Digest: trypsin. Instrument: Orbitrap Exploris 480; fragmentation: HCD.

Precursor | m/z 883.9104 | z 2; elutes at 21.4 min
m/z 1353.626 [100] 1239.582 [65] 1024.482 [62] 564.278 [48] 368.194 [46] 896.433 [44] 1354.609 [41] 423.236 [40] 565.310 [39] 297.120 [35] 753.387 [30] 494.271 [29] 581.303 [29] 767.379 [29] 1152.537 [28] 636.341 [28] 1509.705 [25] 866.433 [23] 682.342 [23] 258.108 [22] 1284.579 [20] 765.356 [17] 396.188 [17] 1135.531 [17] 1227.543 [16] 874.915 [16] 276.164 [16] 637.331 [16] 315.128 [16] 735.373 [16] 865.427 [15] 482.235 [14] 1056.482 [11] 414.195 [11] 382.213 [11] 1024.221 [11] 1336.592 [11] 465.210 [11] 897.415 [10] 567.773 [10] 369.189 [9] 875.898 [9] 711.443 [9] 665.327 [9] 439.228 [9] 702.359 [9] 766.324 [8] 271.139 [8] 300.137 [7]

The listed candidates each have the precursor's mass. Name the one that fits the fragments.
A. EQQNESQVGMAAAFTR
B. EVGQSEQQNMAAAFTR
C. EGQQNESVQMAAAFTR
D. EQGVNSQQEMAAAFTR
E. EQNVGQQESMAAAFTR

EQGVNSQQEMAAAFTR, option D.

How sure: 99%
Annotation: 258.108 = b2, 271.139 = internal GVN, 276.164 = y2, 297.120 = b3-H2O, 315.128 = b3, 396.188 = b4-H2O, 414.195 = b4, 423.236 = y3, 494.271 = y4, 565.310 = y5, 567.773 = y10-H2O(2+), 636.341 = y6, 767.379 = y7, 874.915 = prec-H2O(2+), 896.433 = y8, 1024.482 = y9, 1135.531 = y10-NH3, 1152.537 = y10, 1239.582 = y11, 1336.592 = y12-NH3, 1353.626 = y12, 1509.705 = y14